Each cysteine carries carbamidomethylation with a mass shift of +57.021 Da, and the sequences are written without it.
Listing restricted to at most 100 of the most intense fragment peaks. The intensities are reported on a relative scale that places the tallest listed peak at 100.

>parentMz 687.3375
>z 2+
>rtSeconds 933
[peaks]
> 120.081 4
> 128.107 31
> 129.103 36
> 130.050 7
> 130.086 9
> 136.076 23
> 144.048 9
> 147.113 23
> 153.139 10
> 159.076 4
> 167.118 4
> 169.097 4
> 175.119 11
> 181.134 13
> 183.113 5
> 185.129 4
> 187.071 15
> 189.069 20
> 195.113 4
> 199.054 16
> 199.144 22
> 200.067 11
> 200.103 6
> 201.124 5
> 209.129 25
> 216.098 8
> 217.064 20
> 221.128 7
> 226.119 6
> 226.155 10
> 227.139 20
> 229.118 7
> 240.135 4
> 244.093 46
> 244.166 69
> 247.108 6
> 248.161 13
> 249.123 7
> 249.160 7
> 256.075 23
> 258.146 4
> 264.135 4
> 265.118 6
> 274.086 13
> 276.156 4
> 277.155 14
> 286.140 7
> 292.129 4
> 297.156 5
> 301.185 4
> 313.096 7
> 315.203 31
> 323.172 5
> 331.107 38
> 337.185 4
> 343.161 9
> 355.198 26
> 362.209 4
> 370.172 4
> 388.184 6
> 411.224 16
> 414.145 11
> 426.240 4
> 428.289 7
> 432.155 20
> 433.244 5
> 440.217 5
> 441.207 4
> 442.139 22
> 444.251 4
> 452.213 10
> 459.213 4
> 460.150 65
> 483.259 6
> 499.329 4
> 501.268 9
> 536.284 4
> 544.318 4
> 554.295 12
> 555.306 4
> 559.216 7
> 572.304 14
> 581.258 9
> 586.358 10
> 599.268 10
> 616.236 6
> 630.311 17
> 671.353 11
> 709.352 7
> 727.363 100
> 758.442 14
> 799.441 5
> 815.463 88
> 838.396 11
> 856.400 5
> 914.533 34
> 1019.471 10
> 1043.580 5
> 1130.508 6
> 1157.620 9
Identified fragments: 147.113 (y1 +K); 276.156 (y2 +E); 630.311 (y5 +PQE); 727.363 (y6 +P); 856.400 (y7 +E); 1019.471 (y8 +Y); 227.139 (b2 +(ac)-LA); 355.198 (b3 +Q); 129.103 (y1-H2O); 130.086 (y1-NH3); 258.146 (y2-H2O); 709.352 (y6-H2O); 838.396 (y7-H2O); 1130.508 (y9-NH3); 209.129 (b2-H2O); 337.185 (b3-H2O); 128.107 (a1); 199.144 (a2); 323.172 (internal PPQ); 452.213 (internal EPPQ); 581.258 (internal PPQEE); 136.076 (imm Y)
ID: (ac)-LAQYEPPQEEK
Certainty: very likely
Modifications: acetylation on the N-terminus
Formula: C61H92N14O22
Calculated mass: 1372.6511 Da
Precursor error: +6.8 ppm
Share of listed intensity explained: 30%
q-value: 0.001
Protein match: c-Myc-binding protein (MYCBP, Q99417)
Location: 90-100
Measured neutral mass: 1372.660 Da
Order not shown by the fragments: L1-A2, P7-E9

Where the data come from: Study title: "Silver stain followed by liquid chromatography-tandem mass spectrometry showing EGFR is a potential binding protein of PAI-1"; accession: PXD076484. Sample species: Homo sapiens. Experimental condition: strain: Panc-1; material: pancreatic ductal adenocarcinoma cells; treatment: pull-down with bait Flag-PAI-1; extract: anti-Flag immunoprecipitate. Protease for the digest: trypsin. Mass spectrometer Q Exactive Plus, fragmentation HCD.